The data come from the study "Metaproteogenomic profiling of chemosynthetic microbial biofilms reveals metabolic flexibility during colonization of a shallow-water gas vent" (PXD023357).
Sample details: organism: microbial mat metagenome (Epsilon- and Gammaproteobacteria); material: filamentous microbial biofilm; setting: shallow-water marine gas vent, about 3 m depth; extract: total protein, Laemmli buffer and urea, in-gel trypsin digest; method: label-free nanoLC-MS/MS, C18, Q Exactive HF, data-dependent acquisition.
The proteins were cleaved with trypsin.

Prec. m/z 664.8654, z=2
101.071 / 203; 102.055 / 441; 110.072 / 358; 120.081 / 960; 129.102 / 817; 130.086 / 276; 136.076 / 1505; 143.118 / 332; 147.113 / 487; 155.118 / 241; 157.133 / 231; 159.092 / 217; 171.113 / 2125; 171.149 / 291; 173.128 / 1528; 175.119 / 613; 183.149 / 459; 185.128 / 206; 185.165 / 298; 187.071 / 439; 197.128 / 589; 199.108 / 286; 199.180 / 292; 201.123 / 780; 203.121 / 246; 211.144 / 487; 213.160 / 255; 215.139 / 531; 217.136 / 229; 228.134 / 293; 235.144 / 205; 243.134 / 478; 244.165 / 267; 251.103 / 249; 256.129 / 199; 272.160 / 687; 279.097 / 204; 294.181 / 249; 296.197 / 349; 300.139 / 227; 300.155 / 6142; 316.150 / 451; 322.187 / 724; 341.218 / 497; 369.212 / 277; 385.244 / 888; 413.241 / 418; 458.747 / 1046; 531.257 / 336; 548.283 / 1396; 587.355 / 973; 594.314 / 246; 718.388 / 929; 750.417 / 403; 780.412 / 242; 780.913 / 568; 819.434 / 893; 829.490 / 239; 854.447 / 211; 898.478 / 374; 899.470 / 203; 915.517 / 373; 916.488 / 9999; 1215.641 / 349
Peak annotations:
102.055  imm(E)
120.081  imm(F)
143.118  a2
171.113  b2
175.119  y1
183.149  internal-IP-CO
187.071  internal-GE
199.108  internal-PT
211.144  internal-IP
215.139  internal-EI-CO
243.134  internal-EI
256.129  internal-PTG
272.160  a3
300.155  b3
322.187  y2
369.212  internal-IPTG
385.244  a4
413.241  b4
458.747  y8 2+
531.257  y4-NH3
548.283  y4
718.388  y6
819.434  y7
898.478  y8-H2O
899.470  y8-NH3
916.488  y8
1215.641  y11
Best match: IGEIPTGLPEFR (99%)
Calculated monoisotopic mass: 1327.7136 Da
Intensity explained: 68%